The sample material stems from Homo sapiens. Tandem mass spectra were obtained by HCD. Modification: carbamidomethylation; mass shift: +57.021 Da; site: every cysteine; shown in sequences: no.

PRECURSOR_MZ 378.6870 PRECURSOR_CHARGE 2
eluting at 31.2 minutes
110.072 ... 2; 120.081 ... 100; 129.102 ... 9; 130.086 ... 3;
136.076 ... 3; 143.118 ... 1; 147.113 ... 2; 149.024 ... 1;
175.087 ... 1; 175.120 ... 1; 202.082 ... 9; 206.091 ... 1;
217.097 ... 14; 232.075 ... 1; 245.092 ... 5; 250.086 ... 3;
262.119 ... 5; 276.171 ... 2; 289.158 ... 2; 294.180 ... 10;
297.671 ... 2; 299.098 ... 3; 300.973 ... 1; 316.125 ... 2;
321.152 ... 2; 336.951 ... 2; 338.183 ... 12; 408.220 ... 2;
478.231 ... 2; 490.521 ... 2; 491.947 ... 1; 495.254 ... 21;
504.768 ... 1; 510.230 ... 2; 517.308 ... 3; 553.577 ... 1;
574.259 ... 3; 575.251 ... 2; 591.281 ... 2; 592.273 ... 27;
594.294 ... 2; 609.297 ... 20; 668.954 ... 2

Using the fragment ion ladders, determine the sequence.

Charge 2+ and m/z 378.6870 put the neutral mass of the precursor at 755.359 Da.

The y series is read from the C-terminus and starts from water plus a proton (19.018):
y1 147.113: +128.095 = K
y2 294.180: +147.067 = F
y3 408.220: +114.040 = N
y4 495.254: +87.034 = S
y5 609.297: +114.043 = N
The gap from the last y ion to the whole peptide (MH+) is 147.07, which corresponds to F

The matched peptide is FNSNFK, calculated mass 755.360 Da.

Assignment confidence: firm, 99%
Peak annotations:
120.08  immonium F
592.27  y5-NH3
495.25  y4
609.30  y5
294.18  y2
129.10  y1-H2O
202.08  internal NS
245.09  b2-NH3
262.12  b2
130.09  y1-NH3
147.11  y1
408.22  y3
316.13  internal NSN
321.15  a3
478.23  y4-NH3
276.17  y2-H2O
591.28  y5-H2O